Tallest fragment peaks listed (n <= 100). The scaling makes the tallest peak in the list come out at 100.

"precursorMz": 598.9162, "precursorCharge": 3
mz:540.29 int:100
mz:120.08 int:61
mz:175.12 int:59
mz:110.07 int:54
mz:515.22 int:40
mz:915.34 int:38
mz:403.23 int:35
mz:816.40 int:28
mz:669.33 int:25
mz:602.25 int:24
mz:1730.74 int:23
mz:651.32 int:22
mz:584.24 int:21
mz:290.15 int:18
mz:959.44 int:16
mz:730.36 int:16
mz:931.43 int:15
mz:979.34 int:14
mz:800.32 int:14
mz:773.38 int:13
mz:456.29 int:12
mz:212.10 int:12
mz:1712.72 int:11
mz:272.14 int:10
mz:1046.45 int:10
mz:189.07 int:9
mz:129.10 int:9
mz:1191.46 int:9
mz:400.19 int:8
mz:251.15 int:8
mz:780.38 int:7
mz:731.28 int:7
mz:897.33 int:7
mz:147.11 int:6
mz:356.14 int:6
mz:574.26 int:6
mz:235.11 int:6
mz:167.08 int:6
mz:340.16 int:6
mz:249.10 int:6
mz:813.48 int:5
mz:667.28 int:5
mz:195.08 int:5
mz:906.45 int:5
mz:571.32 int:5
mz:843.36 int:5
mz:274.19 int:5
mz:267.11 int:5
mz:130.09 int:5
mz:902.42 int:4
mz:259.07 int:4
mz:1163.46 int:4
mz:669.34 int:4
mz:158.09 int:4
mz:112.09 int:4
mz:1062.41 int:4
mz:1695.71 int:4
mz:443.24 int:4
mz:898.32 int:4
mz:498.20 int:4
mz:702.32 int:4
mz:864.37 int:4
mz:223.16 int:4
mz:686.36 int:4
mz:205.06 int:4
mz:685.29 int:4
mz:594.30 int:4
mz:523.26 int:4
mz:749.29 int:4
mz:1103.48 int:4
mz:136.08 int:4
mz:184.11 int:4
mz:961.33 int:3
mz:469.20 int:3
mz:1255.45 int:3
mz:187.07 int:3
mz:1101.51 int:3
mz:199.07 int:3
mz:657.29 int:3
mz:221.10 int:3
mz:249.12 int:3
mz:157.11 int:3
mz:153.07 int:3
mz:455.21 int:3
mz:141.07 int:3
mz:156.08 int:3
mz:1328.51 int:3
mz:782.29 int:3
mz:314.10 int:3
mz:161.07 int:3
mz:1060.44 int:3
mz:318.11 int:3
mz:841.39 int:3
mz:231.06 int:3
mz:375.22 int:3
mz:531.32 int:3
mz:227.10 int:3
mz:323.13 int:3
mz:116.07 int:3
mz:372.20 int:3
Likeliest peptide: RDQDSM(+15.99)DDFEHLDR
Estimated confidence: 0.99
Not ruled out: none
Precursor mass error: -0.4 ppm | Bonds covered: 12 of 13 | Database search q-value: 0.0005 | Neutral mass: 1793.727 Da | Residues the ladder does not order: R1-D2
Peaks accounted for:
175.12: y1
290.15: y2
403.23: y3
540.29: y4
669.33: y5
816.40: y6
931.43: y7
1046.45: y8
272.14: b2
400.19: b3
515.22: b4
602.25: b5
749.29: b6
979.34: b8
1255.45: b10
157.11: y1-18
158.09: y1-17
523.26: y4-17
651.32: y5-18
498.20: b4-17
584.24: b5-18
685.29: b6-64
731.28: b6-18
800.32: b7-64
915.34: b8-64
961.33: b8-18
1062.41: b9-64
1191.46: b10-64
1328.51: b11-64
372.20: a3
574.26: a5
223.16: int(HL-28)
231.06: int(DD)
249.10: int(EH-18)
251.15: int(HL)
267.11: int(EH)
110.07: imm. H
112.09: imm. R-17
120.08: imm. F

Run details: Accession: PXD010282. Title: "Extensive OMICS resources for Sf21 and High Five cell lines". Species listed for the study: Spodoptera frugiperda and Trichoplusia ni. Experimental condition: strain: Sf21; material: cells; extract: tryptic peptides, high pH reversed-phase prefractionated; method: MaxQuant Andromeda peak list, HCD FTMS. Digestion: trypsin. Multiply charged fragments may be listed at their singly charged m/z, since the data were charge-deconvoluted.